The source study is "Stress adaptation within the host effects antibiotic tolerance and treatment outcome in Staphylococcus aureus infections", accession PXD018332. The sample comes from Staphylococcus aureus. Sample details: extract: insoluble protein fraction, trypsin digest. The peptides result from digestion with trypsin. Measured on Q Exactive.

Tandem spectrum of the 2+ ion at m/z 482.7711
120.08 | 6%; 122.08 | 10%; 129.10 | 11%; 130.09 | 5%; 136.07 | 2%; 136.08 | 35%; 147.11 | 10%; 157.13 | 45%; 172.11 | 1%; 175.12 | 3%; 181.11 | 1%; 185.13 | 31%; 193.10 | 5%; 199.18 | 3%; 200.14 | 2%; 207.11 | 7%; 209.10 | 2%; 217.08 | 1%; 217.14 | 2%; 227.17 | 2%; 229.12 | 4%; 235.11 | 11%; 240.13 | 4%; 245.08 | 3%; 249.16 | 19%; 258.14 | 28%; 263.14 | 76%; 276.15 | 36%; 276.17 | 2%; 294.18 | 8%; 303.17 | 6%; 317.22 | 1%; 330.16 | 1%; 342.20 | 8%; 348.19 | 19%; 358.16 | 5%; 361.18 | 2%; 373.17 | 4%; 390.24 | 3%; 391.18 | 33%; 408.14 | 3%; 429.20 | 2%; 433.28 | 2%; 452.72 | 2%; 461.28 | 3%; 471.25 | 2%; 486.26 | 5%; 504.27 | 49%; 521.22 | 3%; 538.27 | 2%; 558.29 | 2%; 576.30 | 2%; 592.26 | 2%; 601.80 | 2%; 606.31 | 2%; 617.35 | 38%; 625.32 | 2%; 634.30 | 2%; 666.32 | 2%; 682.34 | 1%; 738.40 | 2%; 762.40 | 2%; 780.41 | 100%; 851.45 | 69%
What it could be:
1. IAYLLDEK (confidence 99%)
PTMs: none
Calculated monoisotopic mass: 963.5277 Da
Matched intensity: 76%
From protein: ATP-dependent DNA helicase PcrA (pcrA, P64318)
Position in protein: 41-48
Species: Staphylococcus aureus
Measured neutral mass: 963.528 Da
Peak identities: {"129.10": "y1-18", "130.09": "y1-17", "136.08": "imm(Y)", "147.11": "y1", "157.13": "a2", "185.13": "b2", "199.18": "LL-28 internal", "207.11": "AY-28 internal", "217.08": "DE-28 internal", "227.17": "LL internal", "229.12": "LD internal", "235.11": "AY internal", "245.08": "DE internal", "258.14": "y2-18", "276.15": "y2", "342.20": "LLD internal", "348.19": "b3", "358.16": "LDE internal", "373.17": "y3-18", "390.24": "YLL internal", "391.18": "y3", "433.28": "a4", "461.28": "b4", "471.25": "LLDE internal", "486.26": "y4-18", "504.27": "y4", "617.35": "y5", "762.40": "y6-18", "780.41": "y6", "851.45": "y7"}